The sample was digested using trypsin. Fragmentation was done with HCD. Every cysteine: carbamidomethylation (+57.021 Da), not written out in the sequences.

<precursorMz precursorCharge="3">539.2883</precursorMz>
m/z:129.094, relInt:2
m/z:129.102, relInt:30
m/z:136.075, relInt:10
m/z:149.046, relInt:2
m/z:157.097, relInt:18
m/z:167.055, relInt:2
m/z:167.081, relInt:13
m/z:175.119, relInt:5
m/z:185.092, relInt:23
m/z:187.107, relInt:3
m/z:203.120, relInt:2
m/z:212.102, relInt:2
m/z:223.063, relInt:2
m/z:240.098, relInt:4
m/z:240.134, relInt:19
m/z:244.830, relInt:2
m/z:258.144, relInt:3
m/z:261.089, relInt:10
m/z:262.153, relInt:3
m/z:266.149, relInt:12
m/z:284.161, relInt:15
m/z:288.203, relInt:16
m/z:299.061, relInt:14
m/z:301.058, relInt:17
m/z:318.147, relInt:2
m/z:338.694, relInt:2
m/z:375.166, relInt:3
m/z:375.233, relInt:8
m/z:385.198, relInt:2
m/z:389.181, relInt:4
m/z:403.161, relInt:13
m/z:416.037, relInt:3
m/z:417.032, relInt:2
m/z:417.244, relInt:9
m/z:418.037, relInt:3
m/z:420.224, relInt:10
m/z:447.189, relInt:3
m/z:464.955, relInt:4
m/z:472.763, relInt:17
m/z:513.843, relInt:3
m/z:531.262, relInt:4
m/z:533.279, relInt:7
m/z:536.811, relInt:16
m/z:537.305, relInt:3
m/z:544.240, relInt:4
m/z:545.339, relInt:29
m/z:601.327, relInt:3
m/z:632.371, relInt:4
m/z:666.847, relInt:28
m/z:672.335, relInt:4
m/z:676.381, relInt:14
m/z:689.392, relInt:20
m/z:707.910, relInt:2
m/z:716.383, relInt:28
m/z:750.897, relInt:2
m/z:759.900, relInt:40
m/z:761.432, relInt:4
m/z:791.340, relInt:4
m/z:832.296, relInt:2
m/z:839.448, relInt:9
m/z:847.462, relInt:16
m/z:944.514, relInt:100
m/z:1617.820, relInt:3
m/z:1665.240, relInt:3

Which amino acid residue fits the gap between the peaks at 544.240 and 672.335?
Spacing 128.095 -> lysine (K), residue mass 128.095.

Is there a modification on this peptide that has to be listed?
None.

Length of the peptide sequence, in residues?
The peptide has 16 residues.

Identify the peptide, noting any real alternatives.
PSVMEKPSAGSGILSR (99%)

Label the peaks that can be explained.
| m/z | ion |
|---|---|
| 157.097 | a2 |
| 167.081 | b2-18 |
| 175.119 | y1 |
| 185.092 | b2 |
| 187.107 | int(SV) |
| 240.134 | int(EK-18) |
| 258.144 | int(EK) |
| 261.089 | int(ME) |
| 262.153 | y2 |
| 266.149 | b3-18 |
| 284.161 | b3 |
| 318.147 | int(SVM) |
| 375.233 | y3 |
| 385.198 | b7^2 |
| 447.189 | int(SVME) |
| 472.763 | y10^2 |
| 533.279 | parent-18^3 |
| 536.811 | y11^2 |
| 544.240 | b5 |
| 545.339 | y5 |
| 601.327 | y12^2 |
| 632.371 | y6 |
| 666.847 | y13^2 |
| 672.335 | b6 |
| 689.392 | y7 |
| 716.383 | y14^2 |
| 750.897 | y15-18^2 |
| 759.900 | y15^2 |
| 847.462 | y9 |
| 944.514 | y10 |

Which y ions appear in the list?
y1, y2, y3, y5, y6, y7, y9, y10, y11, y12, y13, y14 and y15.

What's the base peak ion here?
The peak at m/z 944.514 is assigned to y10, which represents the last 10 residues (PSAGSGILSR), charge 1+.